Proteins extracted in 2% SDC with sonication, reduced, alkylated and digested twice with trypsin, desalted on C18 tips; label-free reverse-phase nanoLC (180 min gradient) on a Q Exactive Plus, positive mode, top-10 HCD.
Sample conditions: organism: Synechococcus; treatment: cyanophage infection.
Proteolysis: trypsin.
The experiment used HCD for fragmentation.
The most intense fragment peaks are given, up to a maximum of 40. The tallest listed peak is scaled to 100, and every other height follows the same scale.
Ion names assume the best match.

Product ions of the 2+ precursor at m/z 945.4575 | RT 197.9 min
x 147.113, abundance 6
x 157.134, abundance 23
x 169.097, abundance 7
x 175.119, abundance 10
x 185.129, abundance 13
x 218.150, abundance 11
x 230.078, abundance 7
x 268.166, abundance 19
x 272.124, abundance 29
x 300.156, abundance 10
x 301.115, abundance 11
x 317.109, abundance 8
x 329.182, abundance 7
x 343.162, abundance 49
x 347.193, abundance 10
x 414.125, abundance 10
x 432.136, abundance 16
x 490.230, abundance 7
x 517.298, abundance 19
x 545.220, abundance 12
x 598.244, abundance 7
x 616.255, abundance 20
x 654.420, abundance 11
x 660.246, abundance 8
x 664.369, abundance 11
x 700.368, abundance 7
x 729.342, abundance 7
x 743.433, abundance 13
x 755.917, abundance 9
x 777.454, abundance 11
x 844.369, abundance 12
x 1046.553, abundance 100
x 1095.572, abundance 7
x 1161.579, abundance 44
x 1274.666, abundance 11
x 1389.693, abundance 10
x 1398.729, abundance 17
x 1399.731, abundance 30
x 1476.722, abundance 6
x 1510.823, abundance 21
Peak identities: 147.113 is y1; 157.134 is a2; 185.129 is b2; 218.150 is y2; 230.078 is internal DGG; 300.156 is b3; 317.109 is internal DGGS; 329.182 is y3-H2O; 343.162 is internal IDGG; 347.193 is y3; 517.298 is y5; 598.244 is b7-H2O; 616.255 is b7; 664.369 is y6; 729.342 is b8; 777.454 is y7; 844.369 is b9; 1046.553 is y10; 1161.579 is y11; 1274.666 is y12; 1389.693 is y13; 1476.722 is y14
Hits:
- AIDGGSDIDPGDLFGLEAK, high
Chemical formula: C82H128N20O31 | Calculated monoisotopic mass: 1888.9054 Da | Observed mass: 1888.900 Da | Residues whose order the peaks leave open: A1-I2, P10-D12, G15-L16